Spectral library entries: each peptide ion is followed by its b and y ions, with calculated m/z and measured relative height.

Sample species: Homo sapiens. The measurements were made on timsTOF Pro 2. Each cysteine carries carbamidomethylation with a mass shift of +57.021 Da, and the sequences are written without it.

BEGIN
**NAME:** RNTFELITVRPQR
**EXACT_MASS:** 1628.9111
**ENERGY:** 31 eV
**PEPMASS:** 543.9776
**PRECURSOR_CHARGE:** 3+
m/z  intensità  assegnazione
400.2303  46  y3
491.8115  72  y8^2
519.2674  100  b4
556.3314  52  y4
648.3100  70  b5
680.3908  92  y11^2
728.4070  8  b12^2
737.4122  58  y12^2
761.3940  8  b6
869.5316  20  y7
874.4781  36  b7
975.5258  47  b8
END

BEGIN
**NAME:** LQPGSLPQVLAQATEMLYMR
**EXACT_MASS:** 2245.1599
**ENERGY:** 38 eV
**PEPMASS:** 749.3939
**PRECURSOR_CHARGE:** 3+
m/z  intensità  assegnazione
469.2228  83  y3
596.3402  32  b6
943.4376  59  y7
1003.0159  100  y18^2
1014.4747  86  y8
1326.6544  71  y11
END

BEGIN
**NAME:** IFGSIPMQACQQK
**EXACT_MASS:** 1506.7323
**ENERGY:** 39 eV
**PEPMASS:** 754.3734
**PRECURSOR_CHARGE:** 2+
m/z  intensità  assegnazione
405.2133  100  b4
518.2973  63  b5
893.3968  63  y7
990.4495  62  y8
1247.5872  36  y11
END

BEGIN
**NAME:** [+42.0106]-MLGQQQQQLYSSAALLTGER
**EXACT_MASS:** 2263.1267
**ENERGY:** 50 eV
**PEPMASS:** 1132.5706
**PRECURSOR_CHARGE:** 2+
m/z  intensità  assegnazione
462.2307  77  y4
575.3148  95  y5
688.3988  77  y6
830.4730  53  y8
1004.5371  32  y10
1167.6005  100  y11
END

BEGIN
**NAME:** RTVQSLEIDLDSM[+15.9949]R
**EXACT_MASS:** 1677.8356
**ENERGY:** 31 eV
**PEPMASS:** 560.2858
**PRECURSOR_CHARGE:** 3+
m/z  intensità  assegnazione
409.1864  13  y3
485.2831  30  b4
521.7800  25  b9^2
524.2133  30  y4
572.3151  66  b5
637.2974  23  y5
685.3992  14  b6
752.3243  100  y6
814.4418  52  b7
865.4084  23  y7
927.5258  14  b8
994.4510  15  y8
1042.5527  21  b9
END

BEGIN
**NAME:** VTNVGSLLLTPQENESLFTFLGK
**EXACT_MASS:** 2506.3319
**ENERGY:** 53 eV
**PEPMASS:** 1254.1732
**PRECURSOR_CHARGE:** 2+
m/z  intensità  assegnazione
317.2183  9  y3
464.2867  31  y4
558.2882  37  b6
565.3344  86  y5
671.3723  40  b7
712.4028  75  y6
784.4564  61  b8
825.4869  52  y7
897.5404  53  b9
912.5189  100  y8
998.5881  82  b10
1284.6471  47  y11
1509.7584  85  y13
1610.8060  33  y14
END

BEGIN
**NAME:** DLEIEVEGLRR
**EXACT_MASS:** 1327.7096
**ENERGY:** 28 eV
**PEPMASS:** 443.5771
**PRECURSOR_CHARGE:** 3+
m/z  intensità  assegnazione
251.1664  15  y4^2
358.1609  6  b3
365.2219  92  y6^2
429.7432  28  y7^2
444.3041  5  y3
486.2853  90  y8^2
501.3256  24  y4
550.8066  100  y9^2
607.3486  18  y10^2
630.3682  25  y5
729.4366  11  y6
858.4792  11  y7
971.5632  10  y8
END

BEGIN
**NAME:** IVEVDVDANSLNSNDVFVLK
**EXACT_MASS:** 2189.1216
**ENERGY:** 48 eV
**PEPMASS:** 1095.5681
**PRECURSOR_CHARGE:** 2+
m/z  intensità  assegnazione
213.1598  82  b2
260.1969  57  y2
342.2024  68  b3
359.2653  84  y3
441.2708  67  b4
506.3337  43  y4
556.2977  57  b5
605.4021  85  y5
655.3661  100  b6
720.4291  50  y6
770.3931  84  b7
834.4720  20  y7
841.4302  60  b8
921.5040  50  y8
955.4731  66  b9
1035.5469  48  y9
1042.5051  55  b10
1148.6310  20  y10
1155.5892  55  b11
1235.6631  30  y11
1269.6321  30  b12
1349.7059  55  y12
1356.6642  18  b13
1420.7430  64  y13
1535.7700  34  y14
1634.8384  20  y15
END

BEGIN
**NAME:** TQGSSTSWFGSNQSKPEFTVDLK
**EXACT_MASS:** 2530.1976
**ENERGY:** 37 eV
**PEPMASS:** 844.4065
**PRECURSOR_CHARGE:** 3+
m/z  intensità  assegnazione
374.1670  100  b4
375.2238  53  y3
461.1991  37  b5
474.7555  49  y8^2
649.2787  49  b7
775.3965  5  y14^2
851.4509  30  y7
941.9703  35  y16^2
948.5037  31  y8
982.4265  44  b9
985.4863  68  y17^2
1036.0101  35  y18^2
1126.4800  49  b11
1151.5530  79  y21^2
1163.6306  5  y10
1291.6892  47  y11
END

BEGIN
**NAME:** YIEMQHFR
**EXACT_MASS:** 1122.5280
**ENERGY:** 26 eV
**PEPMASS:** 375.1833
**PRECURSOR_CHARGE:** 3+
m/z  intensità  assegnazione
322.1874  44  y2
359.6763  52  y5^2
406.1973  19  b3
424.1976  29  y6^2
459.2463  24  y3
587.3049  37  y4
718.3453  100  y5
847.3879  35  y6
END

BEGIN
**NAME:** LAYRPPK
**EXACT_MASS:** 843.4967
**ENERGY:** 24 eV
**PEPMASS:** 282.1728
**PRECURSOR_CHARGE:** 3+
m/z  intensità  assegnazione
244.1656  39  y2
341.2183  100  y3
366.2136  38  y6^2
497.3195  58  y4
660.3828  49  y5
END

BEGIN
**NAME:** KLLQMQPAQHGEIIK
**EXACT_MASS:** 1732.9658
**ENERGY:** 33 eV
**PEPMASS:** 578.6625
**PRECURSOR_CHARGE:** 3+
m/z  intensità  assegnazione
355.2704  38  b3
373.2809  18  y3
483.3289  71  b4
496.7798  55  y9^2
502.3235  17  y4
559.3450  55  y5
588.3214  54  b10^2
614.3694  47  b5
616.8320  54  b11^2
626.3293  54  y11^2
681.3533  77  b12^2
690.3586  29  y12^2
696.4039  48  y6
737.8954  48  b13^2
742.4280  50  b6
746.9007  44  y13^2
794.4374  44  b14^2
824.4625  33  y7
839.4808  24  b7
895.4996  38  y8
910.5179  45  b8
992.5524  100  y9
1038.5764  24  b9
1120.6110  21  y10
1251.6514  13  y11
END

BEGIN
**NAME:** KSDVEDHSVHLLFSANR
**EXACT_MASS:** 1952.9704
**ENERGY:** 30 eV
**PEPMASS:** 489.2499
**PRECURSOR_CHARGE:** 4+
m/z  intensità  assegnazione
289.1619  80  y2
360.1990  30  y3
447.2310  78  y4
449.6987  50  b8^2
479.2669  59  y8^2
499.2329  27  b9^2
528.8011  40  y9^2
559.2722  37  b5
567.7623  54  b10^2
572.3171  55  y10^2
594.2994  49  y5
624.3044  61  b11^2
640.8466  48  y11^2
674.2991  34  b6
698.3600  5  y12^2
707.3835  71  y6
762.8813  24  y13^2
811.3581  42  b7
820.4676  29  y7
898.3901  30  b8
957.5265  34  y8
997.4585  100  b9
1056.5948  5  y9
1134.5175  49  b10
END

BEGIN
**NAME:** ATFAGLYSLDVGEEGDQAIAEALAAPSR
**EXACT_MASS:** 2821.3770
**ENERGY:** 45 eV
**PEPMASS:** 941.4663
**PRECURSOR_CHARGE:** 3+
m/z  intensità  assegnazione
343.2032  52  y7^2
359.2037  100  y3
391.1976  59  b4
430.2408  50  y4
501.2780  34  y5
561.3031  59  b6
614.3621  62  y6
685.3572  36  y14^2
685.3992  52  y7
724.3665  52  b7
811.3985  63  b8
814.4418  41  y8
885.4789  51  y9
924.4825  19  b9
998.5629  61  y10
1006.5002  58  y20^2
1039.5095  52  b10
1069.6000  41  y11
1131.5479  76  y22^2
1188.0898  71  y23^2
1195.5994  34  b12
1325.6534  41  y26^2
1369.7070  44  y14
END